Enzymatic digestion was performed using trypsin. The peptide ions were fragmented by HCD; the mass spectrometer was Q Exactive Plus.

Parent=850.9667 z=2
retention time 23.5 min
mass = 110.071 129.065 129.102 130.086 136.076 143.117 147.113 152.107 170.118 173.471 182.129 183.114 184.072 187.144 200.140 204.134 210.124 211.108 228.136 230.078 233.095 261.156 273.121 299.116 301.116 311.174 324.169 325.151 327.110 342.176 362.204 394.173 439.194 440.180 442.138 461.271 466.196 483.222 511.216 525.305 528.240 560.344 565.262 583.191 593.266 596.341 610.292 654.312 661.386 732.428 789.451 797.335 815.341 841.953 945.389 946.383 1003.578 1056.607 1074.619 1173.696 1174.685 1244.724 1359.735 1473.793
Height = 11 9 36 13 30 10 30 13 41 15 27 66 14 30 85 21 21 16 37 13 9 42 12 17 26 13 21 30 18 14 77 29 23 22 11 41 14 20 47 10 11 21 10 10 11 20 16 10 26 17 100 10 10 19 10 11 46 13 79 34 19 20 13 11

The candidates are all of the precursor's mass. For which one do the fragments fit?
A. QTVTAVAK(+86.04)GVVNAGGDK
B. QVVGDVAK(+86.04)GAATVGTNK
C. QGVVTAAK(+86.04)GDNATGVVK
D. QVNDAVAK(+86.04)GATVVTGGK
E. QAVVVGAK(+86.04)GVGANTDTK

The peptide is QVNDAVAK(+86.04)GATVVTGGK (D).

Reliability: 90%
Fragment matches: 147.113 y1, 204.134 y2, 261.156 y3, 362.204 y4, 461.271 y5, 560.344 y6, 661.386 y7, 732.428 y8, 789.451 y9, 1003.578 y10, 1074.619 y11, 1173.696 y12, 1244.724 y13, 1359.735 y14, 1473.793 y15, 228.136 b2, 342.176 b3, 528.240 b5, 129.102 y1-H2O, 130.086 y1-NH3, 1056.607 y11-H2O, 210.124 b2-H2O, 211.108 b2-NH3, 324.169 b3-H2O, 325.151 b3-NH3, 439.194 b4-H2O, 440.180 b4-NH3, 511.216 b5-NH3, 610.292 b6-NH3, 200.140 a2, 841.953 precursor-H2O++, 129.065 int. GA, 230.078 int. ND, 301.116 int. NDA